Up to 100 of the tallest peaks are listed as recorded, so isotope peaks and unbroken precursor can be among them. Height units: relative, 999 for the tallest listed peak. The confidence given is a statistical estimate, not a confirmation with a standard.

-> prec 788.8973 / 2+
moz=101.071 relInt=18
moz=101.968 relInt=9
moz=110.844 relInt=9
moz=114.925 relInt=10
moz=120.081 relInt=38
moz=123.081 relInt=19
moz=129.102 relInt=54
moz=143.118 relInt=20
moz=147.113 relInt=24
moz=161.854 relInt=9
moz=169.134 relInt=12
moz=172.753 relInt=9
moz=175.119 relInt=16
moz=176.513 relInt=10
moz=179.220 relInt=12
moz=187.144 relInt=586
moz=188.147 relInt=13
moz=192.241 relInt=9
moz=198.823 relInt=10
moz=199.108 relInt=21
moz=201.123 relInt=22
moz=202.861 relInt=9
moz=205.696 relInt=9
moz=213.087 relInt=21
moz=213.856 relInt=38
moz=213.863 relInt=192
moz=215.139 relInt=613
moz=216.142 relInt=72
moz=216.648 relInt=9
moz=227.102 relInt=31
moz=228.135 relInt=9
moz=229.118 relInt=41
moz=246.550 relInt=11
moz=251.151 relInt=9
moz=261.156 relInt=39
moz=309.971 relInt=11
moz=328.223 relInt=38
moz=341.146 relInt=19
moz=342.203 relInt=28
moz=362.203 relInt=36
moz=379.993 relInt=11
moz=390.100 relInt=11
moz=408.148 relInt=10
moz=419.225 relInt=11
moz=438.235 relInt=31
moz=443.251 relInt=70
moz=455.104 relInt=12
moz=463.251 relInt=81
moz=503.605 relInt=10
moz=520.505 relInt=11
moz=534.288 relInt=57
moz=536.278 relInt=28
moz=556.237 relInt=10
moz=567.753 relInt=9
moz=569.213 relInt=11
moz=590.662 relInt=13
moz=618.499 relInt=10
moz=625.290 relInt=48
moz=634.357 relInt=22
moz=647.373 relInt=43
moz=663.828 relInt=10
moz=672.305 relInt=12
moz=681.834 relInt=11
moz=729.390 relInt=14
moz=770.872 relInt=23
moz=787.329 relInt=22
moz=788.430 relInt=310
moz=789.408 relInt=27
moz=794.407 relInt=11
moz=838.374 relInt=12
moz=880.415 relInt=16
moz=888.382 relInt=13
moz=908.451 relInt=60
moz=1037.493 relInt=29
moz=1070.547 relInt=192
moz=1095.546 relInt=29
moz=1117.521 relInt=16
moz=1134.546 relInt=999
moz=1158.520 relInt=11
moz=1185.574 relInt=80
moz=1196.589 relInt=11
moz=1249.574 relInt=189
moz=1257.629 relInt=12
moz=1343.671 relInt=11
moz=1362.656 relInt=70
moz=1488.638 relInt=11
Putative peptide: TLIDPENM(ox)LATTNK [0.99]
Bonds covered: 12 of 13
Matched peaks: 147.113 is y1 +K, 261.156 is y2 +N, 362.203 is y3 +T, 463.251 is y4 +T, 534.288 is y5 +A, 647.373 is y6 +L, 794.407 is y7 +M(ox), 908.451 is y8 +N, 1037.493 is y9 +E, 1134.546 is y10 +P, 1249.574 is y11 +D, 625.290 is y11 2+, 1362.656 is y12 +I, 681.834 is y12 2+, 215.139 is b2 +TL, 328.223 is b3 +I, 443.251 is b4 +D, 129.102 is y1-H2O, 1070.547 is y10-CH4SO, 1117.521 is y10-NH3, 1185.574 is y11-CH4SO, 187.144 is a2, 199.108 is int PE-CO, 201.123 is int ID-CO, 213.087 is int DP, 227.102 is int PE, 229.118 is int ID, 341.146 is int PEN, 342.203 is int LID, 672.305 is int PENM(ox)LA, 188.147 is a2 13C, 216.142 is b2 13C

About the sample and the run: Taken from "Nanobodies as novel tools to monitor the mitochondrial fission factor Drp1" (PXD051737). The sample originates from Homo sapiens. Proteins were subjected to digestion with trypsin. MS instrument: Q Exactive HF. Multiply charged fragments may be listed at their singly charged m/z, since the data were charge-deconvoluted.